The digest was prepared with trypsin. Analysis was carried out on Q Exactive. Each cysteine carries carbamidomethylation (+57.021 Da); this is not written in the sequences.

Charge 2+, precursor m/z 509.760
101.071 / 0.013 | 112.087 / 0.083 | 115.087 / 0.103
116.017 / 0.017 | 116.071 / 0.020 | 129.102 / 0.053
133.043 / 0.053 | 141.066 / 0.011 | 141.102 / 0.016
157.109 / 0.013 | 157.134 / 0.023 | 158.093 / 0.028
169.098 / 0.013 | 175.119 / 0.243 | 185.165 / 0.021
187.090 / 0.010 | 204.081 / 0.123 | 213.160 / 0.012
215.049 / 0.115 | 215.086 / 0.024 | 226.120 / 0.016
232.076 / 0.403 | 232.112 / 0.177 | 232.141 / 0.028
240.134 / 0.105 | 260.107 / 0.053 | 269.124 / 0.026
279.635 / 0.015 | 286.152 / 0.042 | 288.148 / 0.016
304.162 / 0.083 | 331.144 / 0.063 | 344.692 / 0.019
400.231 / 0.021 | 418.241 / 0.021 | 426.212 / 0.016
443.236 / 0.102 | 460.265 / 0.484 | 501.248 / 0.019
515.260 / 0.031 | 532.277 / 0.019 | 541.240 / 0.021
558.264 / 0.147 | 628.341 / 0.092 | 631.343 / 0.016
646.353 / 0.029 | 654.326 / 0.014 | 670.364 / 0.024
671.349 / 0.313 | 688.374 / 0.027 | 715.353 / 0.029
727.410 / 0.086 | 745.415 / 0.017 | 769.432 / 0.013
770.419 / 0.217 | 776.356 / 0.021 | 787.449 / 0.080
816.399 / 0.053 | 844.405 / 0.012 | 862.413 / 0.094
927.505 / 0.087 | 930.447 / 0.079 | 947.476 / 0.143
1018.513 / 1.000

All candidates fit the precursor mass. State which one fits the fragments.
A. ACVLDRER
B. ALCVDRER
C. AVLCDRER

Choice A (ACVLDRER).

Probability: 0.99
Marked peaks: 175.119 y1; 304.162 y2; 460.265 y3; 288.148 y4^2+; 688.374 y5; 344.692 y5^2+; 787.449 y6; 947.476 y7; 232.076 b2; 331.144 b3; 715.353 b6; 844.405 b7; 157.109 y1-18; 158.093 y1-17; 286.152 y2-18; 443.236 y3-17; 558.264 y4-17; 279.635 y4-17^2+; 670.364 y5-18; 671.349 y5-17; 769.432 y6-18; 770.419 y6-17; 930.447 y7-17; 426.212 b4-18; 541.240 b5-18; 204.081 a2; 501.248 parent-17^2+; 1018.513 parent; 185.165 VL-28 internal; 213.160 VL internal; 232.112 CV-28 internal; 260.107 CV internal; 112.087 imm(R-17); 133.043 imm(C(cam))